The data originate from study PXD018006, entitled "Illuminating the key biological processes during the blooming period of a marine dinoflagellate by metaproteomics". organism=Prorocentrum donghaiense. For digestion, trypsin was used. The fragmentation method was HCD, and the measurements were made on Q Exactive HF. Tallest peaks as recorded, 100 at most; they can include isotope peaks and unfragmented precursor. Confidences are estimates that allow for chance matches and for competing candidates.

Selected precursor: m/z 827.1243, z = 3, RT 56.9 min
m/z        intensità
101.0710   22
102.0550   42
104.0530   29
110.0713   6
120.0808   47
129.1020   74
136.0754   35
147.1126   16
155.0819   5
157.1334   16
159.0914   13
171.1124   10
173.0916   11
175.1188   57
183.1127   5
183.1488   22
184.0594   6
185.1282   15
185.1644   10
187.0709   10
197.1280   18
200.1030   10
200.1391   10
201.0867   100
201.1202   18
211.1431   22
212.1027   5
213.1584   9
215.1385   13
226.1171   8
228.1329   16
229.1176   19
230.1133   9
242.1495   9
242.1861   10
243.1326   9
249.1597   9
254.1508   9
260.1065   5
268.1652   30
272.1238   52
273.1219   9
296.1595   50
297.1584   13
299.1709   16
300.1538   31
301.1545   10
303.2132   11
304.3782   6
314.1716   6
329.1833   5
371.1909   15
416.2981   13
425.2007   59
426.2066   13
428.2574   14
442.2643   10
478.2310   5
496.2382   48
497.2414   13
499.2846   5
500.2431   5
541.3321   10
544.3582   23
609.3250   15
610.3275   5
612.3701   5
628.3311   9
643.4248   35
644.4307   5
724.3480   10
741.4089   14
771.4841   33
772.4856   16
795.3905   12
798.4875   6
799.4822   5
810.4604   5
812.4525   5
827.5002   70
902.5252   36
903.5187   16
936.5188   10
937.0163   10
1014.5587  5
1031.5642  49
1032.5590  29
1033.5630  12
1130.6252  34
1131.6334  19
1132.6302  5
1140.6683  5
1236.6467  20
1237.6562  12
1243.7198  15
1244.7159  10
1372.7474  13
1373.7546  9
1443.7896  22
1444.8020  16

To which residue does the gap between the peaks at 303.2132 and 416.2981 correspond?
Gap: 113.0849 | Match: leucine or isoleucine (L/I) | Residue mass: 113.0841

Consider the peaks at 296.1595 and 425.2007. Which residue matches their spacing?
The gap amounts to 129.0412; the matching residue is glutamate (E) at residue mass 129.0426.

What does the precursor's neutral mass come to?
Evaluating 3 × (m/z − 1.00728) gives 2478.351 Da.

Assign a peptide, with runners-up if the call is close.
1) (pyro)-QLAEAIDALKAEIVEMQVQLKR 0.99

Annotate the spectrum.
101.0710 is imm(Q); 102.0550 is imm(E); 104.0530 is imm(M); 157.1334 is int(LA-CO); 173.0916 is int(AE-CO); 175.1188 is y1; 185.1282 is int(LA); 185.1644 is int(IV-CO); 187.0709 is int(DA); 197.1280 is a2; 200.1391 is y3-NH3++; 201.0867 is int(AE); 213.1584 is int(IV); 215.1385 is int(EI-CO); 228.1329 is int(QV); 229.1176 is int(ID); 242.1495 is int(QL); 242.1861 is int(LK); 243.1326 is int(EI); 260.1065 is int(MQ); 268.1652 is a3; 272.1238 is int(AEA); 296.1595 is b3; 300.1538 is int(AID); 301.1545 is int(AID) M+1; 303.2132 is y2; 314.1716 is int(LAE); 329.1833 is int(KAE); 371.1909 is int(AIDA); 416.2981 is y3; 425.2007 is b4; 426.2066 is b4 M+1; 442.2643 is int(LKAE); 478.2310 is b5-H2O; 496.2382 is b5; 497.2414 is b5 M+1; 544.3582 is y4; 609.3250 is b6; 610.3275 is b6 M+1; 643.4248 is y5; 644.4307 is y5 M+1; 724.3480 is b7; 771.4841 is y6; 772.4856 is y6 M+1; 795.3905 is b8; 902.5252 is y7; 1031.5642 is y8; 1032.5590 is y8 M+1; 1033.5630 is y8 M+2; 1130.6252 is y9; 1131.6334 is y9 M+1; 1132.6302 is y9 M+2; 1236.6467 is b12; 1237.6562 is b12 M+1; 1243.7198 is y10; 1244.7159 is y10 M+1; 1372.7474 is y11; 1373.7546 is y11 M+1; 1443.7896 is y12; 1444.8020 is y12 M+1

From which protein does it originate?
Uncharacterized protein (PCOR1329_LOCUS2602, A0ABN9PK03, Prorocentrum cordatum), residues 91 to 112.